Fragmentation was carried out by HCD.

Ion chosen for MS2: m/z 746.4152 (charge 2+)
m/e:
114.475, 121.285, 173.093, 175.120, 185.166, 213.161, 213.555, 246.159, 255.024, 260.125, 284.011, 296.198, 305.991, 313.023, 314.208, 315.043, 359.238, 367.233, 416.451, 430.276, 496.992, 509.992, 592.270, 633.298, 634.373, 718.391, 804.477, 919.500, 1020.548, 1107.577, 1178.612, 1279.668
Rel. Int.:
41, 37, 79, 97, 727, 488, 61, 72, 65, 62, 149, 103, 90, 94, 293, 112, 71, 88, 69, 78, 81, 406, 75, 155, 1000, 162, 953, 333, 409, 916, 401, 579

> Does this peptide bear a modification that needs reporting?
No, none.

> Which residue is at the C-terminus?
Arginine (R).

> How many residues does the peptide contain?
A total of 15 residues.

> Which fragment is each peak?
internal TA = 173.093; y1 = 175.120; a2 = 185.166; b2 = 213.161; y2 = 246.159; internal TAS = 260.125; b3-18 = 296.198; b3 = 314.208; y3 = 359.238; b4-18 = 367.233; y4 = 430.276; y6 = 634.373; y8 = 804.477; y9 = 919.500; y10 = 1020.548; y11 = 1107.577; y12 = 1178.612; y13 = 1279.668

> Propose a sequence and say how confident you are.
LVTASTDGIGFAIAR - very high

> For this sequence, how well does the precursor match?
Theoretical m/z = 746.4119, thus error = +4.4 ppm.

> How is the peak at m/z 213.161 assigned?
Assignment for m/z 213.161: b2, i.e. the first 2 residues (LV), charge 1+.